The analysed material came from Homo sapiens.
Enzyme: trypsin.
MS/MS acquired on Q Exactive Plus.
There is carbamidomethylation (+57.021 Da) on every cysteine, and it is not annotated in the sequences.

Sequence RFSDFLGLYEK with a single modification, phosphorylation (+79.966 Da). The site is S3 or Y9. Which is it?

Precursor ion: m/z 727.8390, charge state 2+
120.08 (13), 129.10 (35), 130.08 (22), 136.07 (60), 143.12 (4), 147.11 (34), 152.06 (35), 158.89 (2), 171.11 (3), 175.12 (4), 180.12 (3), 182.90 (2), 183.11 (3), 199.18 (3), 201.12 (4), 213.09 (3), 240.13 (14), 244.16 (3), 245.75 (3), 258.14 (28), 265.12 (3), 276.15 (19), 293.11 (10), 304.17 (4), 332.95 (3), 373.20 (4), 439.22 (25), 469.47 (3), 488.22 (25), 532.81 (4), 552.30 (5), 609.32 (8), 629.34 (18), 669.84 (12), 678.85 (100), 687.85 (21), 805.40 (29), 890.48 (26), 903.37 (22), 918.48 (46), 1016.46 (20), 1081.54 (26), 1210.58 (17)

Looking at y3 at 439.22, b7 at 903.37 and b8 at 1016.46, the match is with S3, not with Y9. The position is S3, as in RFS[+79.9663]DFLGLYEK.

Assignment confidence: very high
Assignments:
immonium F	120.08
y1-H2O	129.10
y1-NH3	130.08
immonium Y	136.07
int. LG-CO	143.12
y1	147.11
int. LG	171.11
y2-H2O	258.14
int. YE-CO	265.12
y2	276.15
int. YE	293.11
b2	304.17
b3-H3PO4	373.20
y3	439.22
b4-H3PO4	488.22
y4	552.30
y5	609.32
parent-H3PO4++	678.85
b7-H3PO4	805.40
b7	903.37
b8-H3PO4	918.48
b8	1016.46
b9-H3PO4	1081.54
b10-H3PO4	1210.58